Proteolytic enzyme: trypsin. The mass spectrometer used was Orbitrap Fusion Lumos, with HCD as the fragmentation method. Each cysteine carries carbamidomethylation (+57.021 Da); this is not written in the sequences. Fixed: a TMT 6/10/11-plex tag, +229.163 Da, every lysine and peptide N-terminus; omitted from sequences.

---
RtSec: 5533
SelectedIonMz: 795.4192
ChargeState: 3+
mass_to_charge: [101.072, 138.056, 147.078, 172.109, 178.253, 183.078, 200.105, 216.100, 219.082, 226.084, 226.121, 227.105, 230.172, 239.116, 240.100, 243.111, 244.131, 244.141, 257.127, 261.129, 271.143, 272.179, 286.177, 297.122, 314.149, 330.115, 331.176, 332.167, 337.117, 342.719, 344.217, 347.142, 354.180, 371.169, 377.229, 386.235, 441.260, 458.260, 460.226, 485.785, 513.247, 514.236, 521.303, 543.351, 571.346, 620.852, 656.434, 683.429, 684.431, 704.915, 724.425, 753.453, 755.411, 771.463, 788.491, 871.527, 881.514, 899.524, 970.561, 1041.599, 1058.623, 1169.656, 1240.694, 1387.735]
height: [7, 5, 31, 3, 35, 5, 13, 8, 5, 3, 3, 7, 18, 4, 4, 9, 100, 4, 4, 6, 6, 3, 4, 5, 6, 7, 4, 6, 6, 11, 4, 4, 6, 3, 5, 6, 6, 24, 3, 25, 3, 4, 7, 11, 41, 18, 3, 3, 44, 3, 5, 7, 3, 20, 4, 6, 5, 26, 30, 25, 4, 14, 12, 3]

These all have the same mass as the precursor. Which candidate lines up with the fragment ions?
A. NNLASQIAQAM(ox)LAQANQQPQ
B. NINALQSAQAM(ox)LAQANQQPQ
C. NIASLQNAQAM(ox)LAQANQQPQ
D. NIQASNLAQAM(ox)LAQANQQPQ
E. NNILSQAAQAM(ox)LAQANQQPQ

E fits best. b and y ions with a match: 10 for A, 9 for B, 8 for C, 8 for D and 13 for E.

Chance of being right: 0.99
Annotation: 147.078 y1; 244.131 y2; 344.217 b1; 458.260 b2; 571.346 b3; 684.431 b4; 771.463 b5; 899.524 b6; 970.561 b7; 1041.599 b8; 1169.656 b9; 1240.694 b10; 1387.735 b11; 226.121 y2-H2O; 227.105 y2-NH3; 354.180 y3-H2O; 753.453 b5-H2O; 881.514 b6-H2O; 543.351 a3; 656.434 a4; 871.527 a6; 172.109 int(QA-CO); 200.105 int(QA); 216.100 int(SQ); 219.082 int(AM(ox)); 243.111 int(NQ); 257.127 int(QQ); 261.129 int(M(ox)L); 271.143 int(QAA); 314.149 int(QAN); 332.167 int(AM(ox)L); 347.142 int(QAM(ox)); 371.169 int(NQQ); 460.226 int(QAM(ox)L); 101.072 immonium Q; 230.172 tag ion